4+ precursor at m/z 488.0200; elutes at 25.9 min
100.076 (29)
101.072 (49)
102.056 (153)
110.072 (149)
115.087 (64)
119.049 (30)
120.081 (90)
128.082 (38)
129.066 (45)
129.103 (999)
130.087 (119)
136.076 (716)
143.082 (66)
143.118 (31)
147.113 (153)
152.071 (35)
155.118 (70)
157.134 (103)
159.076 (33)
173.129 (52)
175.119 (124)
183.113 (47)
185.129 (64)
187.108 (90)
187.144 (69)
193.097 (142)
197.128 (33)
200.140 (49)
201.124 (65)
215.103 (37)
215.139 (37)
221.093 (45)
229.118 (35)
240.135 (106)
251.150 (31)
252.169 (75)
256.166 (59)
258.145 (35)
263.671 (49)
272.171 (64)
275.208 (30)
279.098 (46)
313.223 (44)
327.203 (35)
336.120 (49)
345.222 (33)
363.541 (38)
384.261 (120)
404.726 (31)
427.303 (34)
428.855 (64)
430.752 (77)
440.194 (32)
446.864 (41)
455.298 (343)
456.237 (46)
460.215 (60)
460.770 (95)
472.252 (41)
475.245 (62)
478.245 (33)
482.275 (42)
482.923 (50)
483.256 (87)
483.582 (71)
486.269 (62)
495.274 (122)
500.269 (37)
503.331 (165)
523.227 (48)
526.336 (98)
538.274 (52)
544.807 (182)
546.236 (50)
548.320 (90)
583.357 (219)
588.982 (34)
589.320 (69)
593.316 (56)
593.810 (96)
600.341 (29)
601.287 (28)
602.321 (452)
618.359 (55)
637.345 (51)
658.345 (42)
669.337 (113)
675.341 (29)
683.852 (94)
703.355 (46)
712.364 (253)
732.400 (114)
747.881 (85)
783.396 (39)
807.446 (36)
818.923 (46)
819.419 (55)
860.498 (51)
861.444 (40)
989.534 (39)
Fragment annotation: y1 (147.113), y4 (503.331), y4^2+ (252.169), y5 (618.359), y6 (732.400), y7 (860.498), y7^2+ (430.752), y8 (989.534), y8^2+ (495.274), y9^2+ (544.807), y9^3+ (363.541), y10^2+ (602.321), y11^2+ (683.852), y11^3+ (456.237), y12^2+ (712.364), y12^3+ (475.245), y13^2+ (747.881), y14^2+ (783.396), y15^2+ (818.923), b2 (200.140), b3 (313.223), b4 (384.261), b5 (455.298), b6 (526.336), b6^2+ (263.671), b7 (583.357), b9 (861.444), y1-18 (129.103), y1-17 (130.087), y5-18 (600.341), y8-18^2+ (486.269), y10-18^2+ (593.316), y10-17^2+ (593.810), y11-17^2+ (675.341), y12-18^2+ (703.355), b2-17 (183.113), b10-17^2+ (472.252), a5 (427.303), internal AG-28 (101.072), internal AA-28 (115.087), internal AG (129.066), internal AA (143.082), internal AL-28 (157.134), internal AL (185.129), internal DV-28 (187.108), internal GY-28 (193.097), internal VE-28 (201.124), internal DV (215.103), internal GY (221.093), internal VE (229.118), internal EK-18 (240.135), internal ALA (256.166), internal EK (258.145), internal YD (279.098), internal ALAA (327.203), internal GYD (336.120), immonium E (102.056), immonium Y (136.076), y15^2+ isotope (819.419)
First choice: KALAAAGYDVEKNN[Deamidated]SRIK (90%)
Monoisotopic mass: 1948.0378 Da | Explained intensity: 75% | Backbone bonds with an ion: 14 of 17

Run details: The sample comes from Homo sapiens. The digesting enzyme was trypsin. Fragmentation technique: HCD.